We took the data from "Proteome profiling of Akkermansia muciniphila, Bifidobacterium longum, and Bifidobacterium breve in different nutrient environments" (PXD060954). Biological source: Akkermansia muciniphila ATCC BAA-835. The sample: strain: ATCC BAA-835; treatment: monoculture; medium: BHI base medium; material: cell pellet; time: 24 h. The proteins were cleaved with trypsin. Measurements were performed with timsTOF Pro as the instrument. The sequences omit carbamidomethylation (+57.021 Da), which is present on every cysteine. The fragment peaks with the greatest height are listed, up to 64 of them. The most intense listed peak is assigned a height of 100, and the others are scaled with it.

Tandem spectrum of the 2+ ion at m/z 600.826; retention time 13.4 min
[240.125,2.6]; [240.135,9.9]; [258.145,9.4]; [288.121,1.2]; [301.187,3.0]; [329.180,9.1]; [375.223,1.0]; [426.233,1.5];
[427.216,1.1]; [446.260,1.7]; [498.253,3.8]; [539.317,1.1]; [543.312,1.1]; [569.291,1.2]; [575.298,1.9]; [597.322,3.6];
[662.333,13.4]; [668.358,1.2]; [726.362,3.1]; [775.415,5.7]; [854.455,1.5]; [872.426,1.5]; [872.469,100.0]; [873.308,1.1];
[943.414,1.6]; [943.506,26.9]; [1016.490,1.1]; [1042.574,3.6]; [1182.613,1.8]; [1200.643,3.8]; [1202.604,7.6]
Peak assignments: [(375.223, "y3"), (446.260, "y4"), (575.298, "y5"), (662.333, "y6"), (775.415, "y7"), (872.469, "y8"), (943.506, "y9"), (1042.574, "y10"), (258.145, "b3"), (329.180, "b4"), (426.233, "b5"), (539.317, "b6"), (854.455, "y8-H2O"), (240.135, "b3-H2O"), (301.187, "a4"), (1200.643, "parent"), (427.216, "int(PISE)"), (498.253, "int(PISEA)"), (597.322, "int(PISEAV)")]
Proposed sequence: ASVAPISEAVEK [0.99]
Modified residues: none
Share of listed intensity explained: 89%
Cleavages seen: 8 of 11
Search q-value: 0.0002
Taxon: Akkermansia muciniphila
Neutral mass: 1199.637 Da
Peptide ends: one end was not made by the enzyme
Residues the ladder does not order: A1-S2, V10-K12